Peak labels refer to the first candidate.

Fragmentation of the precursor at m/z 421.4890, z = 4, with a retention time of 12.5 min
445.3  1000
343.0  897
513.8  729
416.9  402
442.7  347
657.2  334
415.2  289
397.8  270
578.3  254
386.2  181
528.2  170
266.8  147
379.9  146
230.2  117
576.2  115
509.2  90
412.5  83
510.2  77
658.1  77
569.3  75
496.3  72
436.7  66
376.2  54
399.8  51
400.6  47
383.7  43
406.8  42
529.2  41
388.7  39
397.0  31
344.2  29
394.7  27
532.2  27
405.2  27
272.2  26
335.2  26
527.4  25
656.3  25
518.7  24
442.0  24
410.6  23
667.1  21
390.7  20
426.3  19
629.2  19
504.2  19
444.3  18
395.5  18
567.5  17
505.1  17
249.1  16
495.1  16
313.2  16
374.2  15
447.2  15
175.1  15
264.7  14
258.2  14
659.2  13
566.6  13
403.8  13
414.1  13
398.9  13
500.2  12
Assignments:
m/z 266.8: y(2)^2
m/z 343.0: y(7)^3
m/z 344.2: b(1)
m/z 376.2: y(1)
m/z 386.2: y(8)^3
m/z 397.8: b(5)^2
m/z 415.2: b(2)
m/z 416.9: y(5)^2
m/z 445.3: y(6)^2
m/z 513.8: y(7)^2
m/z 518.7: b(8)^2
m/z 528.2: b(3)
m/z 529.2: b(3) iso1
m/z 532.2: y(2)
m/z 576.2: b(9)^2
m/z 578.3: y(8)^2
m/z 657.2: b(4)
m/z 658.1: b(4) iso1
Sequence: [TMT6plex]-NALEHGGQDRK[TMT6plex], 99%
PTMs: a TMT 6/10/11-plex tag on the N-terminus and a TMT 6/10/11-plex tag on K11 | Monoisotopic mass: 1681.9266 Da | Matched intensity: 73% | Cleavages seen: 9 of 10 | Source protein: Serine/threonine-protein phosphatase 6 regulatory subunit 2 (Ppp6r2, Q8R3Q2) | Location: 643-653 | Species: Mus musculus | Neutral mass: 1681.927 Da | Residues whose order the peaks leave open: G7-Q8

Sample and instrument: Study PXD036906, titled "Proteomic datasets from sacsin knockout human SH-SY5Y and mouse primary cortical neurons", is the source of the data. Sample from Mus musculus. The digest was prepared with trypsin. Frag. method: CID. Fragment tolerance: 0.5 m/z.